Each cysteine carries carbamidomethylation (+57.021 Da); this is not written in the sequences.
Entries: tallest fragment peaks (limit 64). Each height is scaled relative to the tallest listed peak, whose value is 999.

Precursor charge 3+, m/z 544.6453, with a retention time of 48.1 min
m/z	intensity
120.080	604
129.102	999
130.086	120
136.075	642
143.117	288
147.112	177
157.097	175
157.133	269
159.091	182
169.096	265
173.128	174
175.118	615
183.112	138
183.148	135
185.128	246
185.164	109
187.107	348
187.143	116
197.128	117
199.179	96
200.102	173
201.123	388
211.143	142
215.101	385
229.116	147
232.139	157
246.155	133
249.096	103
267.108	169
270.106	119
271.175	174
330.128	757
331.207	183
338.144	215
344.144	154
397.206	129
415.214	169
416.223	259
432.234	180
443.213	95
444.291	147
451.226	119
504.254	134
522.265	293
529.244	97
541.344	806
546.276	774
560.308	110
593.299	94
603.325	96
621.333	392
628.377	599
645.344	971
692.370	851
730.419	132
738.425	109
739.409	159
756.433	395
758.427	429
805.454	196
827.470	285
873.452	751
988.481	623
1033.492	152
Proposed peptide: EHALAVALAQSPLVGR (confidence 99%)
Modified residues: none; Elemental formula: C72H122N22O21; Error: -0.9 ppm; Bond coverage: 14 of 15; Protein match: Phosphoribosylformylglycinamidine cyclo-ligase (PHATRDRAFT_47067, B7G2B9); Position in protein: 272-287; Neutral mass: 1630.914 Da
Ions assigned:
- y1, 175.12
- y2, 232.14
- b2-H2O, 249.10
- b2, 267.11
- y5^2, 271.18
- y3, 331.21
- b3, 338.14
- y4, 444.29
- b4, 451.23
- b5-H2O, 504.25
- b5, 522.27
- y5, 541.34
- b6-H2O, 603.33
- b6, 621.33
- y6, 628.38
- b7, 692.37
- y7-H2O, 738.43
- y7-NH3, 739.41
- y7, 756.43
- b8, 805.45
- y8, 827.47
Looks chimeric with: VDDLVNWAR (2+, m/z 544.28): b2 215.10, y2 246.16, b3 330.13, y3 432.23, b4 443.21, y4 546.28, y5 645.34, y6 758.43, y7 873.45, y8 988.48

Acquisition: Species: Phaeodactylum tricornutum. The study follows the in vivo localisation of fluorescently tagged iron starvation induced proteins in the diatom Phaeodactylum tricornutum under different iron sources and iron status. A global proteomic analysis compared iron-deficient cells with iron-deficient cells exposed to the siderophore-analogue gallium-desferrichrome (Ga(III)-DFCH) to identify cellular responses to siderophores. The peptides come from proteins digested with trypsin. Instrument | Q Exactive Plus.